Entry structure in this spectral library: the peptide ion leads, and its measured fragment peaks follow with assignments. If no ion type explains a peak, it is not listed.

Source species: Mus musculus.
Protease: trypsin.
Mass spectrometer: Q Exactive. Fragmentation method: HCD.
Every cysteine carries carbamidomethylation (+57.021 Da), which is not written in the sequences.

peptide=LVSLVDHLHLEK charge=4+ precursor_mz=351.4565
110.072 12 imm H
129.102 18 y1-H2O+
130.086 14 y1-NH3+
147.113 19 y1+
159.112 6 VS-CO internal
173.128 100 SL-CO internal
183.113 8 SL-H2O internal
185.165 50 a2+
187.108 6 VS internal
201.123 18 SL internal
213.160 9 b2+
223.156 4 HL-CO internal
251.150 12 HL internal
253.092 6 DH internal
258.145 13 y2-H2O+
276.155 10 y2+
366.177 5 DHL internal
388.724 20 y6++
446.238 18 y7++
486.765 7 y8-H2O++
495.772 23 y8++
526.298 12 y4+
595.828 6 y10++
639.383 8 y5+
776.441 8 y6+
891.466 10 y7+
Posterior probability: 99%

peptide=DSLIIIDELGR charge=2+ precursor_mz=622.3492
175.072 3 a2+
175.119 7 y1+
185.055 4 b2-H2O+
199.181 17 LI-CO internal
201.124 2 SL internal
203.066 12 b2+
227.175 11 LI internal
232.140 6 y2+
288.156 6 a3+
298.140 79 b3-H2O+
316.150 46 b3+
345.225 10 y3+
358.161 4 IDE internal
401.240 6 a4+
411.223 5 b4-H2O+
429.235 23 b4+
471.246 4 IIDE internal
474.267 20 y4+
572.266 2 y5-NH3+
589.293 23 y5+
702.377 55 y6+
798.435 2 y7-NH3+
815.461 100 y7+
928.545 33 y8+
1041.624 3 y9+
Posterior probability: 99%

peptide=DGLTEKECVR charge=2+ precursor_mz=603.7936
175.119 48 y1+
213.087 10 TE-H2O internal
231.097 12 TE internal
258.145 20 a3+
286.140 27 b3+
369.176 18 b4-H2O+
387.185 15 b4+
434.215 31 y3+
461.227 68 y7++
517.774 14 y8++
546.276 69 y9++
563.262 62 y4+
594.787 44 precursor-H2O++
691.357 65 y5+
802.390 14 y6-H2O+
820.403 59 y6+
921.440 100 y7+
Posterior probability: 99%

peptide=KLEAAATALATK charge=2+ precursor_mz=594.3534
101.108 5 a1+
129.102 100 y1-H2O+
130.086 7 y1-NH3+
147.113 15 y1+
214.191 3 a2+
224.176 6 b2-H2O+
225.160 5 b2-NH3+
230.150 5 y2-H2O+
242.186 12 b2+
243.134 3 LE internal
248.160 21 y2+
319.197 13 y3+
353.218 5 b3-H2O+
369.711 3 b8-H2O++
371.229 6 b3+
432.281 8 y4+
442.266 4 b4+
503.319 5 y5+
513.302 4 b5+
585.349 5 precursor-H2O++
585.842 9 precursor-NH3++
604.367 8 y6+
675.402 10 y7+
746.440 13 y8+
756.423 9 b8+
817.476 19 y9+
869.506 7 b9+
928.508 6 y10-H2O+
940.544 6 b10+
946.518 40 y10+
1041.593 4 b11+
1059.602 22 y11+
Posterior probability: 99%

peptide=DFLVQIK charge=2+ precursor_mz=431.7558
101.071 4 imm Q
120.081 26 imm F
129.102 5 y1-H2O+
130.087 4 y1-NH3+
147.113 6 y1+
185.165 4 LV-CO internal
213.160 4 LV internal
214.154 3 QI-CO internal
228.134 11 VQ internal
233.165 3 FL-CO internal
235.108 100 a2+
242.149 2 QI internal
242.186 2 y2-H2O+
245.092 3 b2-H2O+
260.197 14 y2+
261.159 1 FL internal
263.102 17 b2+
341.218 23 LVQ internal
370.245 8 y3-H2O+
371.228 9 y3-NH3+
376.187 2 b3+
388.255 8 y3+
454.305 2 LVQI internal
487.324 26 y4+
600.408 32 y5+
Posterior probability: 99%